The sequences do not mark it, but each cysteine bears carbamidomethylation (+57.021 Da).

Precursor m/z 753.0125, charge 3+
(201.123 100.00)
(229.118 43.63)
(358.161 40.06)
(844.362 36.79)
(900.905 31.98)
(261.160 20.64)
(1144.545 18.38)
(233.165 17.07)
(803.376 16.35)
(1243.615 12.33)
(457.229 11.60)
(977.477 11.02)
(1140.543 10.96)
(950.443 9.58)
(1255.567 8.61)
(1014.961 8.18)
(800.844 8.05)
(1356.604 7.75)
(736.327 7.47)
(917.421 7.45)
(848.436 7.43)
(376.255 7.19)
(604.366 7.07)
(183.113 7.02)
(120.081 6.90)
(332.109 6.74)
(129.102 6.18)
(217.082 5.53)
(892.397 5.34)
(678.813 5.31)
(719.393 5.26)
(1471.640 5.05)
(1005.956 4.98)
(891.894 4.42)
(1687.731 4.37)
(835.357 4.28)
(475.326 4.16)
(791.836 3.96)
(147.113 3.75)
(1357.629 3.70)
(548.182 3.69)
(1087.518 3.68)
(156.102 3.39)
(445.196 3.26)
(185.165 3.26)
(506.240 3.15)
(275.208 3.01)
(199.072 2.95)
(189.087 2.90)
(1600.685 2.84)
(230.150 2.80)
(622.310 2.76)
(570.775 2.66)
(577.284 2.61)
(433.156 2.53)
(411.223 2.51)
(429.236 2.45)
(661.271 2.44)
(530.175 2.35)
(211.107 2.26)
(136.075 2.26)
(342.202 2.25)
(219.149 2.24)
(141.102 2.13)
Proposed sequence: DIEVLSEDTDYEEDEVTKK (high, 99%)
Modifications: none
Elemental formula: C95H149N21O42
Theoretical neutral mass: 2256.0169 Da
Error: -0.5 ppm
Intensity explained: 76%
Bond coverage: 17 of 18
Organism: Homo sapiens
Order not fixed by the main ion series: D1-I2
Annotation: y1-H2O (129.10), imm. Y (136.08), y1 (147.11), int. SE-CO (189.09), int. SE-H2O (199.07), a2 (201.12), b2-H2O (211.11), int. SE (217.08), b2 (229.12), int. TK (230.15), y2 (275.21), int. SED (332.11), int. IEV (342.20), b3 (358.16), y3 (376.26), a4 (429.24), int. SEDT (433.16), int. LSED (445.20), b4 (457.23), y4 (475.33), y9^2+ (570.78), y5 (604.37), y11^2+ (678.81), y6 (719.39), y12^2+ (736.33), y13-H2O^2+ (791.84), y13^2+ (800.84), y14-H2O^2+ (835.36), y14^2+ (844.36), y7 (848.44), y15-H2O^2+ (891.89), y15-NH3^2+ (892.40), y15^2+ (900.91), y16^2+ (950.44), y8 (977.48), y17-H2O^2+ (1005.96), y17^2+ (1014.96), y9 (1140.54), y10 (1255.57), y11 (1356.60), y12 (1471.64), y13 (1600.69), y14 (1687.73)

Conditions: Biological source: Homo sapiens. Protein cleavage by trypsin. The experiment used HCD for fragmentation.